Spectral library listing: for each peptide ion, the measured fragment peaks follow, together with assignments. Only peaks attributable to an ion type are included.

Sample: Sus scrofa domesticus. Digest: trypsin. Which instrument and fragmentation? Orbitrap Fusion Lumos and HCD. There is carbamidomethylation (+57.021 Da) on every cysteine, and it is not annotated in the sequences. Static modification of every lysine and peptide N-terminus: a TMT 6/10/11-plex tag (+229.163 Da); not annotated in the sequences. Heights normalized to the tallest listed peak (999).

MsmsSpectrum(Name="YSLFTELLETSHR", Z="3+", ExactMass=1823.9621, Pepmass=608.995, m_z=np.array([110.071, 120.081, 136.076, 158.092, 175.119, 213.087, 230.170, 231.097, 295.151, 312.177, 393.233, 399.209, 452.271, 462.255, 480.265, 500.257, 565.355, 575.338, 593.349, 611.289, 629.299, 712.422, 740.417, 742.383, 823.453, 841.464, 855.466, 942.511, 952.496, 970.506, 984.508, 1083.590]), int=np.array([178, 515, 81, 84, 426, 75, 487, 97, 117, 96, 224, 126, 84, 80, 626, 499, 286, 118, 999, 142, 631, 164, 603, 656, 401, 318, 234, 158, 144, 509, 107, 104]), ion=["imm. H", "imm. F", "imm. Y", "y1-NH3", "y1", "internal TE-H2O", "tag ion", "internal TE", "y2-NH3", "y2", "b1", "y3", "a2", "b2-H2O", "b2", "y4", "a3", "b3-H2O", "b3", "y5-H2O", "y5", "a4", "b4", "y6", "b5-H2O", "b5", "y7", "a6", "b6-H2O", "b6", "y8", "b7"])
Conf.: 0.99

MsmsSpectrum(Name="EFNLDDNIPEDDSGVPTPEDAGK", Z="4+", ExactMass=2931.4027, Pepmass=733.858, m_z=np.array([120.081, 171.112, 199.107, 227.102, 230.170, 331.217, 342.129, 359.213, 376.276, 423.232, 433.297, 457.156, 504.334, 506.281, 601.210, 619.361, 620.323, 748.403, 845.456, 848.435, 963.461, 1043.556, 1077.504]), int=np.array([196, 90, 271, 272, 999, 80, 324, 195, 532, 152, 386, 181, 399, 136, 102, 447, 442, 167, 334, 186, 410, 215, 465]), ion=["imm. F", "internal PT-CO", "internal PT", "internal PE", "tag ion", "a1", "internal PED", "b1", "y1", "y6++", "y2", "internal PEDD", "y3", "b2", "internal PEDDSG", "y4", "b3", "y5", "y6", "b5", "b6", "y8", "b7"])
Conf.: 0.99

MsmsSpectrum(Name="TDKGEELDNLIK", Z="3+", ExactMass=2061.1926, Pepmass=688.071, m_z=np.array([230.170, 303.222, 331.217, 343.161, 376.276, 446.245, 489.360, 495.287, 559.808, 602.444, 616.350, 673.863, 716.486, 722.374, 730.885, 787.427, 808.983, 831.513, 1118.605, 1346.717]), int=np.array([999, 65, 112, 47, 620, 307, 299, 174, 227, 121, 48, 532, 212, 52, 476, 67, 49, 91, 47, 58]), ion=["tag ion", "a1", "b1", "internal LDN", "y1", "b2", "y2", "b5++", "b6++", "y3", "b7++", "b8++", "y4", "b9-NH3++", "b9++", "b10++", "y10++", "y5", "b6", "b8"])
Conf.: 0.99